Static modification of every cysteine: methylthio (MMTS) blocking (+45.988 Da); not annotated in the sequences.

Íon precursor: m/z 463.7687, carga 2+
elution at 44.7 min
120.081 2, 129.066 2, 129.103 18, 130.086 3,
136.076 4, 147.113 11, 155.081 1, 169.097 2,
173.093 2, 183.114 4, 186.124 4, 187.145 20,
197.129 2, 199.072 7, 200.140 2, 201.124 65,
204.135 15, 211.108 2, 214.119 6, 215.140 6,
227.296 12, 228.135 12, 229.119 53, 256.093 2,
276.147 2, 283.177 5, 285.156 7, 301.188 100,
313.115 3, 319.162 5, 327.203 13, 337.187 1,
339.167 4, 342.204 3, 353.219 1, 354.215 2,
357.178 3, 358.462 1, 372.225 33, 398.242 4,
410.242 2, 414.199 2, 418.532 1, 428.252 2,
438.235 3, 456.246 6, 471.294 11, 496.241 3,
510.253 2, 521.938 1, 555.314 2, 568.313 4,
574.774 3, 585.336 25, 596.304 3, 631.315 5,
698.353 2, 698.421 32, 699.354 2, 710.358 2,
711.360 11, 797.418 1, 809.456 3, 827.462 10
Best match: VEINVAPGK (confident)
Molecular formula: C41H71N11O13
Precursor error: -0.5 ppm
Cleavages seen: 8 of 8
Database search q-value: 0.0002
Organism: Homo sapiens
Precursor neutral mass: 925.523 Da
Specificity: one end was not made by the enzyme
Labelled peaks: 147.113 (y1+), 204.135 (y2+), 301.188 (y3+), 372.225 (y4+), 471.294 (y5+), 585.336 (y6+), 698.421 (y7+), 827.462 (y8+), 229.119 (b2+), 342.204 (b3+), 456.246 (b4+), 555.314 (b5+), 129.103 (y1-H2O+), 130.086 (y1-NH3+), 186.124 (y2-H2O+), 283.177 (y3-H2O+), 354.215 (y4-H2O+), 568.313 (y6-NH3+), 809.456 (y8-H2O+), 211.108 (b2-H2O+), 438.235 (b4-H2O+), 201.124 (a2+), 428.252 (a4+), 155.081 (internal PG), 169.097 (internal AP), 200.140 (internal IN-CO), 214.119 (internal NV), 228.135 (internal IN), 285.156 (internal NVA), 327.203 (internal INV), 339.167 (internal EIN-H2O), 357.178 (internal EIN), 398.242 (internal INVA)

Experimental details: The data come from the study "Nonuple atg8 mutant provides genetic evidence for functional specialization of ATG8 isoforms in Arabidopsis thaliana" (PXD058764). The sample material stems from Arabidopsis thaliana. Experimental condition: strain: Col-0; material: seedlings, 7-day-old; extract: streptavidin pull-down of biotinylated proteins, on-bead trypsin digest. Protease used: trypsin. The measurements used Orbitrap Exploris 480 as the mass spectrometer and HCD for fragmentation.